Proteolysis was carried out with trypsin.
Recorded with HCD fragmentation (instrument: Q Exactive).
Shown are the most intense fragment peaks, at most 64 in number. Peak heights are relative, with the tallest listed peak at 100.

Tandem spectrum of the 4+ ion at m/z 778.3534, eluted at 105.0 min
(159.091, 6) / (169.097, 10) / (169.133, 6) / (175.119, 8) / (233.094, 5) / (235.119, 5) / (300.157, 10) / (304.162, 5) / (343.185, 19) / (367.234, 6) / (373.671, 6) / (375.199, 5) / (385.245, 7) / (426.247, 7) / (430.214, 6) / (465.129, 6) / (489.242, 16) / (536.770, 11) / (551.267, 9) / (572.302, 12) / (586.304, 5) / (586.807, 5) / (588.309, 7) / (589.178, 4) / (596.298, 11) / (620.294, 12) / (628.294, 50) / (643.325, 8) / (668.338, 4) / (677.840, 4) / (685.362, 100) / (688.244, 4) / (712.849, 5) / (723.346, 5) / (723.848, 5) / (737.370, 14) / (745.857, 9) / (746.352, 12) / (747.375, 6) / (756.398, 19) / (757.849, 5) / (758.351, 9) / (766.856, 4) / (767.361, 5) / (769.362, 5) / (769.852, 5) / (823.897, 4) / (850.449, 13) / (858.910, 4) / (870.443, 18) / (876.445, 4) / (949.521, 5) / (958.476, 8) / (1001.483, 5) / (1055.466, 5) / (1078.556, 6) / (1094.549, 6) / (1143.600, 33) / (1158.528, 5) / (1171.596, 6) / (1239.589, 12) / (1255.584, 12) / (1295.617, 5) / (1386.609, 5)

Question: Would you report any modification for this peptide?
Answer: Affirmative: carbamidomethylation on C13 and oxidation on M17.

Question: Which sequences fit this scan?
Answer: NPHPHYIVGGVNC[Carbamidomethyl]SISM[Oxidation]DDMNAPVNAER
Match probability: 95%
Close rivals: none

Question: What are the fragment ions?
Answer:
int AP	169.097
y1	175.119
int PH	235.119
y2	304.162
y6(2+)	343.185
b6(2+)	373.671
y3	375.199
b7(2+)	430.214
int SM[Oxidation]DD	465.129
y4	489.242
b10(2+)	536.770
b11(2+)	586.304
b11(2+) 13C	586.807
y5	588.309
b12(2+)	643.325
y6-NH3	668.338
y6	685.362
b13(2+)	723.346
b13(2+) 13C	723.848
y7	756.398
b14-H2O(2+)	757.849
b14-NH3(2+)	758.351
b14(2+)	766.856
b14(2+) 13C	767.361
y8	870.443
y9	1001.483
b19(2+)	1055.466
a11	1143.600
b11	1171.596